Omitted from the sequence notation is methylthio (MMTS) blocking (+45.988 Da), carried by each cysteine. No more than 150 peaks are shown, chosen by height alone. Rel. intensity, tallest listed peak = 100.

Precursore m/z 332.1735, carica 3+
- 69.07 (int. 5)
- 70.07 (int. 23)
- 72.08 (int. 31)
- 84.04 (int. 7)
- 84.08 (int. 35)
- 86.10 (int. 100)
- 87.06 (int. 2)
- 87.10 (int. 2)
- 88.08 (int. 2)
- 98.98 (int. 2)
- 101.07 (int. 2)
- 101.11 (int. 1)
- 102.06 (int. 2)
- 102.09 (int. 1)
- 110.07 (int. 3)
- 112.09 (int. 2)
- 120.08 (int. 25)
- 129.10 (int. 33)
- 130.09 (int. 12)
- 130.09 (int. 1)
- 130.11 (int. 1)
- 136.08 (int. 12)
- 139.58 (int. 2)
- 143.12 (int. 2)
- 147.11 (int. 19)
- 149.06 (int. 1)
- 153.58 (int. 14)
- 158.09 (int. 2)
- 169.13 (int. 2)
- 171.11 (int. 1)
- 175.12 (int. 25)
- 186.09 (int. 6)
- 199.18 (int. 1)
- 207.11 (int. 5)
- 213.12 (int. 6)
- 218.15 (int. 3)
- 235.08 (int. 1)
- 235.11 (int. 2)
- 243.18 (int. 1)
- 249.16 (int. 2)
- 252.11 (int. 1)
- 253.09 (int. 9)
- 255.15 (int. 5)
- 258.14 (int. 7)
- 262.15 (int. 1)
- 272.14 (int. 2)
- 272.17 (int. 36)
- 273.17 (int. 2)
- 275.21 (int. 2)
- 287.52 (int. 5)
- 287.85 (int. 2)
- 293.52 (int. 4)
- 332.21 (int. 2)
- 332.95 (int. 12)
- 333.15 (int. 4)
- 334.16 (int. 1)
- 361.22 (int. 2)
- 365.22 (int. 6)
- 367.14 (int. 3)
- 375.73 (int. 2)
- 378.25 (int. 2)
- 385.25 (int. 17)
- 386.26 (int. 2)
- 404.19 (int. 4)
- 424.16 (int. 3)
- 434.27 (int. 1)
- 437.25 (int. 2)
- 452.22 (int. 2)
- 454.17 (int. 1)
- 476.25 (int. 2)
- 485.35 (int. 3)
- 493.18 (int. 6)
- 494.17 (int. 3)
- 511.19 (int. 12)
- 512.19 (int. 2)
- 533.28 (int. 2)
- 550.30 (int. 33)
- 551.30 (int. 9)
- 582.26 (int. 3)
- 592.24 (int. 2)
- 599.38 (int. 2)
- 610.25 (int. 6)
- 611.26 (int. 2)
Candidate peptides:
1. DHNSGVLPR 0.99
Backbone bonds with an ion: 7 of 8
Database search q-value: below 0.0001
From protein: Serine/threonine-protein phosphatase 2B catalytic subunit A2 (CMP2, P14747)
Residues: 534-542
Observed mass: 993.499 Da
Peak assignments:
m/z 70.07: imm P
m/z 72.08: imm V
m/z 86.10: imm L/I
m/z 87.06: imm N
m/z 87.10: imm L/I iso1
m/z 110.07: imm H
m/z 112.09: imm R-NH3
m/z 158.09: y1-NH3
m/z 175.12: y1
m/z 235.08: b2-H2O
m/z 252.11: internal HN
m/z 253.09: b2
m/z 255.15: y2-NH3
m/z 272.17: y2
m/z 273.17: y2 iso1
m/z 367.14: b3
m/z 385.25: y3
m/z 386.26: y3 iso1
m/z 454.17: b4
m/z 493.18: b5-H2O
m/z 511.19: b5
m/z 512.19: b5 iso1
m/z 582.26: a6
m/z 592.24: b6-H2O
m/z 610.25: b6
m/z 611.26: b6 iso1

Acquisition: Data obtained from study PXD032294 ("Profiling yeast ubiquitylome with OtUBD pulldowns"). Sample: Saccharomyces cerevisiae. Experimental condition: material: whole cell lysate, affinity pulldown eluate; medium: YPD; time: mid-exponential phase. Peptides were produced with trypsin as the protease. Note that the instrument was Q Exactive.